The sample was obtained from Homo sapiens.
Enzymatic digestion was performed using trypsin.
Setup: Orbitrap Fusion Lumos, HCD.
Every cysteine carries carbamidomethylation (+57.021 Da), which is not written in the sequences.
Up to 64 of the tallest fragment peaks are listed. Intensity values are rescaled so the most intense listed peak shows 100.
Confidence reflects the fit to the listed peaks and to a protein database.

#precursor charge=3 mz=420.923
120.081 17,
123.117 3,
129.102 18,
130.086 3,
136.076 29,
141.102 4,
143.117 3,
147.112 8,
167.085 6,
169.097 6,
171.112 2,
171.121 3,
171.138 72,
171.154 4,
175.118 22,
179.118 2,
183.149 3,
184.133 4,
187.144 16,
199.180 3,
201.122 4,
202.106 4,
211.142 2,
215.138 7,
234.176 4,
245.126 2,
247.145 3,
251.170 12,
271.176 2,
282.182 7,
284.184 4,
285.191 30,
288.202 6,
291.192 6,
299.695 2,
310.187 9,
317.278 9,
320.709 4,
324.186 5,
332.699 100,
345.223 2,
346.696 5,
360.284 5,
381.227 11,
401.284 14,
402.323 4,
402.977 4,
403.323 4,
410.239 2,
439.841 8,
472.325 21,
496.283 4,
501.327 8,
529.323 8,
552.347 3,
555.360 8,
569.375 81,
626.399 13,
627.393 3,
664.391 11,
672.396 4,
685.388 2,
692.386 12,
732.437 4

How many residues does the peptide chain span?
It contains 10 residues.

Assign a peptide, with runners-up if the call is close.
* RKPFYPALIR (prob. 99%)

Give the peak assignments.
{"120.081": "imm F", "136.076": "imm Y", "175.118": "y1", "271.176": "y2-NH3", "282.182": "int PAL", "285.191": "y5 2+", "288.202": "y2", "346.696": "b5 2+", "401.284": "y3", "472.325": "y4", "501.327": "a4", "529.323": "b4", "552.347": "y5-NH3", "569.375": "y5", "664.391": "a5", "692.386": "b5", "732.437": "y6"}

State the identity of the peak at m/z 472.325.
The peak at m/z 472.325 belongs to y4, i.e. the last 4 residues (ALIR), charge 1+.